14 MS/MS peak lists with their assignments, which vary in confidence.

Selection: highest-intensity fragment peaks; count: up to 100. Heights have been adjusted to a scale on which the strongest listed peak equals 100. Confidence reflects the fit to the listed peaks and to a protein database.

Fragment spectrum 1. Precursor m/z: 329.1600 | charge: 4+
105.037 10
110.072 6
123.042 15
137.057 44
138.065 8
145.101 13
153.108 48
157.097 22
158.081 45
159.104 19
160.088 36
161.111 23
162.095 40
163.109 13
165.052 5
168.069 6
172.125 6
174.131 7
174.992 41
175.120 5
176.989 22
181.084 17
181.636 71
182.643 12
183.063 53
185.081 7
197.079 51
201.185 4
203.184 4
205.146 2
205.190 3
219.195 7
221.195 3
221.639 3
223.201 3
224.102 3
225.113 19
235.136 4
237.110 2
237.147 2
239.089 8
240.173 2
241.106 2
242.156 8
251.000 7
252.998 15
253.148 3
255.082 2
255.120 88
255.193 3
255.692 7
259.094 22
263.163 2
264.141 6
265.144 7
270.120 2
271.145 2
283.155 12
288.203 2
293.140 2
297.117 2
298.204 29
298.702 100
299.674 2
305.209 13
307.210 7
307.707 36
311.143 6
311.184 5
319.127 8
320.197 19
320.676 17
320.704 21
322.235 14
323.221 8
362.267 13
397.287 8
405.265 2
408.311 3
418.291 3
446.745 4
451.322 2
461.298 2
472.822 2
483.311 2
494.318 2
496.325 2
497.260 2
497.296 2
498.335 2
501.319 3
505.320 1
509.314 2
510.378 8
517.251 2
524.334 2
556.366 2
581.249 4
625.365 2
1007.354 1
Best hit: no peptide assigned
Neutral mass: 1312.611 Da

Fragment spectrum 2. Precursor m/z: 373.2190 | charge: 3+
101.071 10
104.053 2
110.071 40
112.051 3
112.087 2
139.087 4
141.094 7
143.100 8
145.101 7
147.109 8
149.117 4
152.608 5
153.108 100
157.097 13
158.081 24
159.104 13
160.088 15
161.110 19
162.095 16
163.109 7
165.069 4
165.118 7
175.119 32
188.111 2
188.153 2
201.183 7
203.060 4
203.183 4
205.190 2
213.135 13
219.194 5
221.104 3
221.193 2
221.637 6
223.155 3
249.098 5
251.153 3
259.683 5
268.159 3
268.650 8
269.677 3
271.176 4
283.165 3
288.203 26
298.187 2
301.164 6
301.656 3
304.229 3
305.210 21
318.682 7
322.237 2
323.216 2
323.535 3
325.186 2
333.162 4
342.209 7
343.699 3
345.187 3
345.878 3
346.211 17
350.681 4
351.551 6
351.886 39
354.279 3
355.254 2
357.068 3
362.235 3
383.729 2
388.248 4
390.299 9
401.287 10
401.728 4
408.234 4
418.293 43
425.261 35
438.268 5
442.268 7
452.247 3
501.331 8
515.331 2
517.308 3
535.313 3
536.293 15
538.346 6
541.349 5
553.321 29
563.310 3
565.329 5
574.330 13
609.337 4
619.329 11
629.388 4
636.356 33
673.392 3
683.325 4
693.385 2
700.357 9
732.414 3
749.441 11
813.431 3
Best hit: unknown
Neutral mass: 1116.635 Da

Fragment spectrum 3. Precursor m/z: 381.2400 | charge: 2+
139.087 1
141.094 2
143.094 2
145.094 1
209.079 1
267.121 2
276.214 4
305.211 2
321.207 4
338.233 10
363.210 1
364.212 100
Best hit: unidentified
Neutral mass: 760.465 Da

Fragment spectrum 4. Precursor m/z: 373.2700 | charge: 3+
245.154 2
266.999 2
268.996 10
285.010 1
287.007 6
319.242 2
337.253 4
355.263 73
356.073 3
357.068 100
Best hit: unknown
Neutral mass: 1116.788 Da

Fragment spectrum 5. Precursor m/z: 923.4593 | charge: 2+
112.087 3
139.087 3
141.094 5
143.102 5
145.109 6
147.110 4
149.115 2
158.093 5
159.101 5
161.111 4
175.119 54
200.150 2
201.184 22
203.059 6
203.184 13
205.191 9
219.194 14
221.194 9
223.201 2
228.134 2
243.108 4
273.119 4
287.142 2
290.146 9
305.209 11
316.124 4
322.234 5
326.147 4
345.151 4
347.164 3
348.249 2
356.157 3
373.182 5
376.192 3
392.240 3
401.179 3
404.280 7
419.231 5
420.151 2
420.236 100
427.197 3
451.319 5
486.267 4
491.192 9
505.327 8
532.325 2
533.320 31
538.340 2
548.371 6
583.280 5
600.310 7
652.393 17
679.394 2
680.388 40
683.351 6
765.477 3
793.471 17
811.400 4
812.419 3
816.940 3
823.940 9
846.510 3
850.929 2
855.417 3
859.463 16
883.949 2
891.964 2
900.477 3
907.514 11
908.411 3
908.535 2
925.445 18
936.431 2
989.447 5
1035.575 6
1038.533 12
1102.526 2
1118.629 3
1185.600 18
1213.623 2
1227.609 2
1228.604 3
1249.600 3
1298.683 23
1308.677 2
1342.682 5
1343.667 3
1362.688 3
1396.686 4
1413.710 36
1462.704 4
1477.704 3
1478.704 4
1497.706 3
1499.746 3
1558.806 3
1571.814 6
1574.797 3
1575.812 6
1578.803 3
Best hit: [iTRAQ8plex]-DLFINQM[Oxidation]NLM[Oxidation]DR - 85%
Molecular formula: C71[13C]7H128N21[15N]O25S2; Theoretical neutral mass: 1844.9068 Da; Error: -1.5 ppm; Neutral mass: 1844.904 Da
What each peak is:
112.087 → imm(R-NH3)
158.093 → y_1-NH3
175.119 → y_1
273.119 → y_2-NH3
290.146 → y_2
305.209 → whole tag
373.182 → y_3-CH4SO
392.240 → a_1
420.151 → y_3-NH3
420.236 → b_1
486.267 → y_4-CH4SO
505.327 → a_2
533.320 → b_2
600.310 → y_5-CH4SO
652.393 → a_3
680.388 → b_3
765.477 → a_4
793.471 → b_4
907.514 → b_5
989.447 → y_8-CH4SO
1035.575 → b_6
1102.526 → y_9-CH4SO
1249.600 → y_10-CH4SO

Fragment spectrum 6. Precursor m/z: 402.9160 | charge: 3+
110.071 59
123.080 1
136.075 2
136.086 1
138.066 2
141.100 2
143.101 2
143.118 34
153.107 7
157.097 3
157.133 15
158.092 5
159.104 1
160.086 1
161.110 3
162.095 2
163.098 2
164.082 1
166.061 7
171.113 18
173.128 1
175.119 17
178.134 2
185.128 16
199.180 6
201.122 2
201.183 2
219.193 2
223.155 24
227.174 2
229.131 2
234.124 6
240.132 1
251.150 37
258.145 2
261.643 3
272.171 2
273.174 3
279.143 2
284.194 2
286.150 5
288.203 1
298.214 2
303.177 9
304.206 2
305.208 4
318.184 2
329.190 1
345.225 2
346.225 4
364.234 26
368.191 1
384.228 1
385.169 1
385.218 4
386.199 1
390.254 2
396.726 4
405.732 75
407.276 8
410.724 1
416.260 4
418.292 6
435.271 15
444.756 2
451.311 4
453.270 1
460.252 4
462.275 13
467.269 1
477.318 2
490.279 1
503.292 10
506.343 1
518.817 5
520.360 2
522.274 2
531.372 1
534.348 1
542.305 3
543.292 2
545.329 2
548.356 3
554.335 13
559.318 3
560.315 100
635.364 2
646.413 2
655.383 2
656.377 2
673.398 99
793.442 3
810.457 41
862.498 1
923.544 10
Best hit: no confident match
Neutral mass: 1205.726 Da

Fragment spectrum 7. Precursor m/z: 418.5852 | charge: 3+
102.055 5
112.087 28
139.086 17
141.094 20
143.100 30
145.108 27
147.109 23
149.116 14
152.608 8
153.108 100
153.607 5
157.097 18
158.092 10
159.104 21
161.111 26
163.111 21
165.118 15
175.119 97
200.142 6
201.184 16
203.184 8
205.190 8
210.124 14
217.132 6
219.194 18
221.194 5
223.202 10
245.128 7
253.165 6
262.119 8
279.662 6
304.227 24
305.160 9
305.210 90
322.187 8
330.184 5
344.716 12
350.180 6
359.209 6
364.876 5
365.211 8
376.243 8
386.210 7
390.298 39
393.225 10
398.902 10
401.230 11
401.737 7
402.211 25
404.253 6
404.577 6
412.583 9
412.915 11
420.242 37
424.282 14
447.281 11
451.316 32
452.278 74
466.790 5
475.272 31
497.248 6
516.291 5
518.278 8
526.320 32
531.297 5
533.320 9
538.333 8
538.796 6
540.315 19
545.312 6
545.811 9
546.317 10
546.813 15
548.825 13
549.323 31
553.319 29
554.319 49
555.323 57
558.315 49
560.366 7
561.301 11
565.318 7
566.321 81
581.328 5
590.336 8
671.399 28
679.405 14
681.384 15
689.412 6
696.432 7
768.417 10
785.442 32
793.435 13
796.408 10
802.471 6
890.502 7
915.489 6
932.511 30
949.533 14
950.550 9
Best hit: [iTRAQ8plex]-FNIRPFR - 85%
Molecular formula: C52[13C]7H92N17[15N]O12; Theoretical neutral mass: 1252.7347 Da; Error: -0.8 ppm; Neutral mass: 1252.734 Da
What each peak is:
112.087 → imm(R-NH3)
158.092 → y_1-NH3
175.119 → y_1
210.124 → y_3++
279.662 → y_4-NH3++
305.160 → y_2-NH3
305.210 → whole tag
322.187 → y_2
344.716 → y_5++
393.225 → y_6-NH3++
401.230 → y_3-H2O
401.737 → y_6++
402.211 → y_3-NH3
412.583 → p-H2O+++
412.915 → p-NH3+++
424.282 → a_1
452.278 → b_1
466.790 → b_5++
538.333 → a_2
540.315 → b_6++
558.315 → y_4-NH3
566.321 → b_2
671.399 → y_5-NH3
679.405 → b_3
785.442 → y_6-NH3
802.471 → y_6

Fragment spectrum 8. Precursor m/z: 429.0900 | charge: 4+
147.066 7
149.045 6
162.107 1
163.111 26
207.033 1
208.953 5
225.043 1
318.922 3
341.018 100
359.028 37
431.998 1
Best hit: unassigned
Neutral mass: 1712.331 Da

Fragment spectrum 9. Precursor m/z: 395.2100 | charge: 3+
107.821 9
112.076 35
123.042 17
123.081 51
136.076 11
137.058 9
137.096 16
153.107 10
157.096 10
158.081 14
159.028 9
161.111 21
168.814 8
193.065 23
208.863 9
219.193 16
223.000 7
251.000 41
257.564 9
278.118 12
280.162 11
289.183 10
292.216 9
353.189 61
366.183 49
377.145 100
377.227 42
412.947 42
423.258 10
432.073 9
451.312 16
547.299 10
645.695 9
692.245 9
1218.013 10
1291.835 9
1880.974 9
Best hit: unidentified
Neutral mass: 1182.608 Da

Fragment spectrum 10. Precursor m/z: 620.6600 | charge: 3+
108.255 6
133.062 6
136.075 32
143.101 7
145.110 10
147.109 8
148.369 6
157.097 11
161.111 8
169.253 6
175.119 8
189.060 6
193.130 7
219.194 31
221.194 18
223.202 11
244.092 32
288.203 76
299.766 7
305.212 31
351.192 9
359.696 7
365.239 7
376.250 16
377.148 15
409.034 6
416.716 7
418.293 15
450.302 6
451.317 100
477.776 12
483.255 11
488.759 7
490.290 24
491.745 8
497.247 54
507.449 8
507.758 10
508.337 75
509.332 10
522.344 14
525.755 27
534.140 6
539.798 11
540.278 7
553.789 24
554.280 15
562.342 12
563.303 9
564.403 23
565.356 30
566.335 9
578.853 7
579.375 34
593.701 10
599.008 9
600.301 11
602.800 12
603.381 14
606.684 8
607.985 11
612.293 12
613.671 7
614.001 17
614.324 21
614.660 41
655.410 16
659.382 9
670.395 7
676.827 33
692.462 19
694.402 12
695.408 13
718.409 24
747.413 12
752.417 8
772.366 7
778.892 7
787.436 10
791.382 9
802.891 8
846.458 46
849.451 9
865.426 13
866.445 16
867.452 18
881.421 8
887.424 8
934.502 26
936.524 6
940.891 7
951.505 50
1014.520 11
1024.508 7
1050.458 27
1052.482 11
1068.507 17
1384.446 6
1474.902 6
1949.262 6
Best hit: [iTRAQ8plex]-AEQRGFDWDK[iTRAQ8plex] - 65%
Neutral mass: 1858.958 Da
What each peak is:
305.212 → whole tag
376.250 → b_1
451.317 → y_1
488.759 → b_6-NH3++
507.758 → y_5++
566.335 → y_2
614.324 → y_7++
614.660 → p-H2O+++
752.417 → y_3
846.458 → b_5
849.451 → y_4-H2O
867.452 → y_4
1014.520 → y_5

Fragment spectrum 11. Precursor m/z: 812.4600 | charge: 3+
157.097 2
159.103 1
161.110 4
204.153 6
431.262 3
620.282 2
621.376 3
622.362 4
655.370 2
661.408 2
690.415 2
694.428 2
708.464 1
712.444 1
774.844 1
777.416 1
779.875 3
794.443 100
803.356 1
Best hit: no peptide assigned
Neutral mass: 2434.358 Da

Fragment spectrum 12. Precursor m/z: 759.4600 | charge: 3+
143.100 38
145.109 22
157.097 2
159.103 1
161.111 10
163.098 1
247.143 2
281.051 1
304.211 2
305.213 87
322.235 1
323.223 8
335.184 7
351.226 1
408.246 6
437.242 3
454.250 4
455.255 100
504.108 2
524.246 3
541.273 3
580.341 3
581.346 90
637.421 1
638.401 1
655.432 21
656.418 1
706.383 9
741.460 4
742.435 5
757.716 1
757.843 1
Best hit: not identified
Neutral mass: 2275.358 Da

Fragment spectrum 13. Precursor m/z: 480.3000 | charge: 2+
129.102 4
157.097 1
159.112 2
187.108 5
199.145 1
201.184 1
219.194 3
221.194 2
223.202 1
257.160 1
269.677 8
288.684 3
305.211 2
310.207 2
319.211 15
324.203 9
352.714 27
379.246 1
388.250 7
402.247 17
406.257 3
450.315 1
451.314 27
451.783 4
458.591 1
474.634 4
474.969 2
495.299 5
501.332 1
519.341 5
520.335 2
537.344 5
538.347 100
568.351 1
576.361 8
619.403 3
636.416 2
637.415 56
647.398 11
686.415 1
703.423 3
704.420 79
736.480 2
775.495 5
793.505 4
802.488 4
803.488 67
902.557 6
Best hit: unassigned
Neutral mass: 958.585 Da

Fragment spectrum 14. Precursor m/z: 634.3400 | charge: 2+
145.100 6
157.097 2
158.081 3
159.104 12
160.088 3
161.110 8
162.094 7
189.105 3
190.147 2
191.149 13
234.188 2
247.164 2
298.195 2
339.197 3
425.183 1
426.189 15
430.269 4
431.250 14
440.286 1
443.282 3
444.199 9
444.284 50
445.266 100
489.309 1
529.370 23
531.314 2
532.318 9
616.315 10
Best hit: none found
Neutral mass: 1266.665 Da

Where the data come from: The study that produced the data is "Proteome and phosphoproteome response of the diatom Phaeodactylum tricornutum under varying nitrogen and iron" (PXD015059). Taxonomy: Phaeodactylum tricornutum. The proteins had been digested by trypsin. The mass spectrometer used for acquisition was LTQ Orbitrap Velos.